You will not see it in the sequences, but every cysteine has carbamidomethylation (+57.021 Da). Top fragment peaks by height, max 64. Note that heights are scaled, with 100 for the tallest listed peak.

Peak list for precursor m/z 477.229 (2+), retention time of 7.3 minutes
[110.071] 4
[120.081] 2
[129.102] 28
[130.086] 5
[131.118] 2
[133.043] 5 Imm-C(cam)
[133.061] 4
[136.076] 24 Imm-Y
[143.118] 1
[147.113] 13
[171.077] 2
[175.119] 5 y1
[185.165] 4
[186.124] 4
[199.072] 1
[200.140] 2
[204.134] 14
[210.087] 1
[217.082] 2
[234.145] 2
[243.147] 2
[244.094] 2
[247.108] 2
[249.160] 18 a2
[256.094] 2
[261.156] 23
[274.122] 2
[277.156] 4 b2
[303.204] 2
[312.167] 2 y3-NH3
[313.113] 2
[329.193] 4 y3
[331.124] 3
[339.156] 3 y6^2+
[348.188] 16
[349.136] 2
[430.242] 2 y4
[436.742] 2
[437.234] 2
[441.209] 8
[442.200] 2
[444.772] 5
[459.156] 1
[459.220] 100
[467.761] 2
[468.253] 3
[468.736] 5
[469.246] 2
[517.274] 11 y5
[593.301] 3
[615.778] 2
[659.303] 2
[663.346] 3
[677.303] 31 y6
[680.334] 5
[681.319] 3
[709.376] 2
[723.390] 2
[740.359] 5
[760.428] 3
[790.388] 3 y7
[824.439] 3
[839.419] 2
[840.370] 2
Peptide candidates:
* YLCSTPGR	99%
Modified residues: only the fixed ones
Chemical formula: C40H64N12O13S
Explained intensity: 26%
Bonds covered: 6 of 7
Observed mass: 952.443 Da
Residues the ladder does not order: P6-G7

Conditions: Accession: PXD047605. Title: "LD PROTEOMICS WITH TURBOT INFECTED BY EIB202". Taxonomy: Scophthalmus maximus. The sample: material: liver lipid droplets; time: 48 hours post-injection; treatment: PBS injection (control). The protease here was trypsin. Measured on Q Exactive HF (HCD).